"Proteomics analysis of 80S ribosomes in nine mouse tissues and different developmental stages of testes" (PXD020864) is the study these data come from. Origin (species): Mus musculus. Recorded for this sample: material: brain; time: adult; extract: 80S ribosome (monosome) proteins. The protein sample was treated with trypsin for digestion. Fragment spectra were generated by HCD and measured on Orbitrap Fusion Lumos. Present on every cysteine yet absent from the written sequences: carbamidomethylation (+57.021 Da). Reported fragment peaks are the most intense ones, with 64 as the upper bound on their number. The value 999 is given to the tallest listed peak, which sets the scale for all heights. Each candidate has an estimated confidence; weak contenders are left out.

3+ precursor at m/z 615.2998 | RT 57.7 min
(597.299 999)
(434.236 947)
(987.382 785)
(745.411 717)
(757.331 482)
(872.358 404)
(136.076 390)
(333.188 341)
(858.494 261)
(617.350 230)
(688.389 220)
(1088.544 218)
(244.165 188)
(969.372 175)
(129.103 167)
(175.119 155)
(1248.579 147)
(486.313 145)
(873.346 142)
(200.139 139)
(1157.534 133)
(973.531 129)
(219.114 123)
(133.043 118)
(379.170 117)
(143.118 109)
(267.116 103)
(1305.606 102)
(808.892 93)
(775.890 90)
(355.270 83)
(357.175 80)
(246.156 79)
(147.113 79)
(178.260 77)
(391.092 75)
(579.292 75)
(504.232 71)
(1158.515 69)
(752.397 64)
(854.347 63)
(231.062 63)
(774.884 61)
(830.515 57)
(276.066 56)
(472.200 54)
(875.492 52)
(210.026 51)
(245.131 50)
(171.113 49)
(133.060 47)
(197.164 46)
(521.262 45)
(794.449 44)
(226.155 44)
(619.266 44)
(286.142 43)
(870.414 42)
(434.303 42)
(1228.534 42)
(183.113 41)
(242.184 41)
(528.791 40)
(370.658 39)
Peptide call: KLLMMAGIDNCYTSAR (confident, 99%)
PTMs: only the fixed ones | Calculated monoisotopic mass: 1842.8790 Da | Intensity explained: 60% | Bonds covered: 14 of 15 | From protein: Small ribosomal subunit protein uS5 (Rps2, Q3TL20) | Protein's organism: Mus musculus
Peak annotations: 175.119 y1, 246.156 y2, 333.188 y3, 434.236 y4, 597.299 y5, 757.331 y6, 379.170 y6++, 242.184 b2, 355.270 b3, 486.313 b4, 617.350 b5, 688.389 b6, 745.411 b7, 858.494 b8, 973.531 b9, 579.292 y5-H2O, 370.658 y6-NH3++, 854.347 y7-NH3, 969.372 y8-NH3, 143.118 internal-GI-CO, 171.113 internal-GI, 245.131 internal-LM, 286.142 internal-GID, 357.175 internal-AGID, 133.043 imm C(cam), 136.076 imm Y